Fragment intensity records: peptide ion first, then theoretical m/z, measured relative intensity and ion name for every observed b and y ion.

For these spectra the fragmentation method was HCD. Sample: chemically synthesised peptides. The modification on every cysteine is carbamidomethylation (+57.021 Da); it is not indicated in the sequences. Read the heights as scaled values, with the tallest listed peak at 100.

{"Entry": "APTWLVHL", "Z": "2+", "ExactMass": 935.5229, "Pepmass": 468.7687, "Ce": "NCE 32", "msms": [[269.161, 100, "y_2+"], [768.440, 33, "y_6+"], [667.393, 31, "y_5+"], [433.250, 27, "y_7++"], [368.229, 22, "y_3+"], [169.097, 20, "b_2+"], [132.102, 18, "y_1+"], [481.313, 18, "y_4+"], [865.493, 3, "y_7+"]]}

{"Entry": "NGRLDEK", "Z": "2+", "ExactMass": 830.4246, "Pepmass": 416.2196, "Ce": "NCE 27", "msms": [[556.284, 100, "b_5+"], [276.155, 38, "y_2+"], [685.326, 21, "b_6+"], [147.113, 18, "y_1+"], [717.389, 3, "y_6+"], [328.173, 2, "b_3+"], [359.198, 2, "y_6++"], [504.266, 2, "y_4+"], [391.182, 1, "y_3+"], [441.257, 1, "b_4+"]]}

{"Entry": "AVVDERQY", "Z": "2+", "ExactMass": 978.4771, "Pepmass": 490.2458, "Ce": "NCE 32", "msms": [[809.379, 100, "y_6+"], [595.283, 73, "y_4+"], [710.310, 71, "y_5+"], [171.113, 39, "b_2+"], [182.081, 10, "y_1+"], [466.241, 9, "y_3+"], [670.352, 4, "b_6+"], [270.181, 3, "b_3+"], [908.447, 3, "y_7+"], [310.140, 2, "y_2+"], [405.193, 2, "y_6++"], [798.410, 2, "b_7+"]]}

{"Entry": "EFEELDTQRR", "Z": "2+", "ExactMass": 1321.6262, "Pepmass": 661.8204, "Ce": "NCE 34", "msms": [[175.119, 100, "y_1+"], [597.299, 84, "y_9++"], [277.118, 63, "b_2+"], [394.722, 61, "y_6++"], [459.244, 60, "y_7++"], [560.326, 60, "y_4+"], [406.161, 33, "b_3+"], [523.765, 25, "y_8++"], [1148.522, 18, "b_9+"], [338.180, 14, "y_5++"], [535.203, 14, "b_4+"], [675.353, 14, "y_5+"], [788.437, 7, "y_6+"], [331.220, 5, "y_2+"], [763.314, 5, "b_6+"], [917.480, 5, "y_7+"], [1046.522, 5, "y_8+"], [648.288, 4, "b_5+"]]}

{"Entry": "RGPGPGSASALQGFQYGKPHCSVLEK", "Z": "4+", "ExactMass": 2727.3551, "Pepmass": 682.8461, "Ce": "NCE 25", "msms": [[825.409, 100, "y_14++"], [889.438, 62, "y_15++"], [838.417, 56, "b_10+"], [476.254, 26, "b_11++"], [945.980, 24, "y_16++"], [796.898, 20, "y_13++"], [951.501, 20, "b_11+"], [419.712, 18, "b_10++"], [683.679, 18, "y_18+++"], [659.335, 17, "y_11++"], [568.794, 15, "b_13++"], [630.989, 15, "y_16+++"], [680.347, 15, "b_8+"], [723.364, 15, "y_12++"], [540.283, 13, "b_12++"], [593.294, 13, "y_15+++"], [767.379, 11, "b_9+"], [1025.015, 10, "y_18++"], [384.193, 9, "b_9++"], [550.608, 8, "y_14+++"], [609.310, 8, "b_7+"], [969.482, 8, "y_8+"], [981.499, 8, "y_17++"], [577.803, 6, "y_10++"], [654.668, 6, "y_17+++"], [587.301, 5, "b_18+++"], [305.159, 4, "b_7++"], [340.677, 4, "b_8++"], [522.278, 4, "b_6+"], [707.358, 4, "y_19+++"], [861.424, 4, "b_25+++"], [880.447, 4, "b_18++"], [147.113, 3, "y_1+"], [368.204, 3, "b_4+"], [485.245, 3, "y_8++"], [531.601, 3, "y_13+++"], [642.328, 3, "b_14++"], [706.357, 3, "b_15++"], [816.400, 3, "b_17++"], [1079.559, 3, "b_12+"], [1136.581, 3, "b_13+"], [276.155, 2, "y_2+"], [787.889, 2, "b_16++"], [818.410, 2, "b_24+++"], [928.974, 2, "b_19++"], [1060.533, 2, "y_19++"], [1154.599, 2, "y_10+"], [482.578, 1, "y_12+++"], [549.292, 1, "y_9++"], [735.371, 1, "y_6+"], [872.429, 1, "y_7+"]]}

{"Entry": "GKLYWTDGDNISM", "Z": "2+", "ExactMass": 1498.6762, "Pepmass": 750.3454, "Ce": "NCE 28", "msms": [[237.090, 100, "y_2+"], [1150.516, 50, "b_10+"], [1263.600, 47, "b_11+"], [150.058, 33, "y_1+"], [462.271, 15, "b_4+"], [675.820, 15, "b_12++"], [648.350, 13, "b_5+"], [632.304, 10, "b_11++"], [186.124, 9, "b_2+"], [1036.473, 8, "b_9+"], [575.762, 7, "b_10++"], [864.425, 7, "b_7+"], [749.398, 6, "b_6+"], [1350.632, 6, "b_12+"], [299.208, 5, "b_3+"], [1038.420, 5, "y_9+"], [852.340, 4, "y_8+"], [350.174, 2, "y_3+"], [751.293, 2, "y_7+"], [921.446, 1, "b_8+"]]}

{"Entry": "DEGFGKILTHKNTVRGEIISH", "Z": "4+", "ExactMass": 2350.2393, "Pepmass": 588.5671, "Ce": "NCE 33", "msms": [[156.077, 100, "y_1+"], [245.077, 33, "b_2+"], [243.109, 30, "y_2+"], [703.064, 30, "y_19+++"], [635.034, 24, "y_17+++"], [302.098, 23, "b_3+"], [703.720, 21, "b_19+++"], [563.304, 14, "y_10++"], [627.352, 12, "y_11++"], [464.257, 9, "y_12+++"], [746.405, 9, "y_13++"], [573.328, 8, "y_15+++"], [695.881, 8, "y_12++"], [802.947, 7, "y_14++"], [684.057, 6, "y_18+++"], [859.489, 6, "y_15++"], [616.027, 5, "y_16+++"], [497.939, 4, "y_13+++"], [535.634, 4, "y_14+++"], [356.193, 3, "y_3+"], [418.570, 3, "y_11+++"], [566.309, 3, "b_15+++"], [613.830, 3, "b_11++"], [506.283, 2, "y_9++"], [655.341, 2, "y_6+"], [666.025, 2, "b_18+++"], [732.731, 2, "b_20+++"], [998.534, 2, "b_18++"], [449.167, 1, "b_4+"], [941.992, 1, "b_17++"]]}

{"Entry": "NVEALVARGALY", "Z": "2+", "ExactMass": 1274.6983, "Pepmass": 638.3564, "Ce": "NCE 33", "msms": [[1062.594, 100, "y_10+"], [214.119, 62, "b_2+"], [933.552, 59, "y_9+"], [749.430, 56, "y_7+"], [862.515, 45, "y_8+"], [650.362, 40, "y_6+"], [343.161, 33, "b_3+"], [414.198, 24, "b_4+"], [981.548, 21, "b_10+"], [182.081, 18, "y_1+"], [295.165, 14, "y_2+"], [579.325, 12, "y_5+"], [1094.632, 8, "b_11+"], [527.282, 7, "b_5+"], [853.489, 7, "b_8+"], [1161.663, 4, "y_11+"], [455.759, 3, "b_9++"], [910.510, 3, "b_9+"], [423.224, 2, "y_4+"], [626.351, 2, "b_6+"], [697.388, 2, "b_7+"]]}

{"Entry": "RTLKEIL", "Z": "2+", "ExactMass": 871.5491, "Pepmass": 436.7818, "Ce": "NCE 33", "msms": [[628.378, 100, "b_5+"], [371.240, 81, "b_3+"], [499.335, 54, "b_4+"], [314.692, 48, "b_5++"], [132.102, 15, "y_1+"], [245.186, 15, "y_2+"], [741.462, 10, "b_6+"], [258.156, 4, "b_2+"], [250.171, 2, "b_4++"], [502.324, 1, "y_4+"]]}

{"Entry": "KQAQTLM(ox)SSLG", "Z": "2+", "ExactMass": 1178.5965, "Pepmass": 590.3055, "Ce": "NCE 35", "msms": [[670.388, 100, "b_6+"], [189.123, 96, "y_2+"], [409.215, 67, "b_7++"], [557.304, 45, "b_5+"], [335.698, 38, "b_6++"], [991.488, 30, "b_9+"], [817.424, 24, "b_7+"], [456.257, 23, "b_4+"], [328.198, 16, "b_3+"], [257.161, 12, "b_2+"], [279.156, 9, "b_5++"], [904.456, 9, "b_8+"], [276.155, 7, "y_3+"], [452.731, 5, "b_8++"], [510.223, 5, "y_5+"], [363.187, 4, "y_4+"], [496.247, 2, "b_9++"]]}

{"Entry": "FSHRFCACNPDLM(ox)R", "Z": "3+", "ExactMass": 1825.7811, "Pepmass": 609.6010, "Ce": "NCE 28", "msms": [[647.318, 100, "y_5+"], [590.742, 72, "b_9++"], [324.163, 47, "y_5++"], [533.721, 38, "b_8++"], [796.848, 31, "y_12++"], [761.361, 26, "y_6+"], [453.706, 25, "b_7++"], [840.364, 23, "y_13++"], [435.238, 22, "y_3+"], [418.187, 21, "b_6++"], [1180.478, 17, "b_9+"], [728.318, 16, "y_11++"], [906.404, 14, "b_7+"], [550.265, 13, "y_4+"], [696.782, 13, "b_11++"], [576.733, 11, "y_9++"], [235.108, 10, "b_2+"], [921.392, 10, "y_7+"], [528.268, 8, "b_4+"], [1066.435, 7, "b_8+"], [381.184, 6, "y_6++"], [175.119, 5, "y_1+"], [835.367, 5, "b_6+"], [372.167, 4, "b_3+"], [461.199, 4, "y_7++"], [675.336, 4, "b_5+"], [992.429, 4, "y_8+"], [639.269, 3, "b_10++"], [1152.459, 3, "y_9+"], [322.154, 2, "y_2+"], [338.172, 2, "b_5++"], [753.324, 2, "b_12++"], [264.638, 1, "b_4++"], [826.842, 1, "b_13++"]]}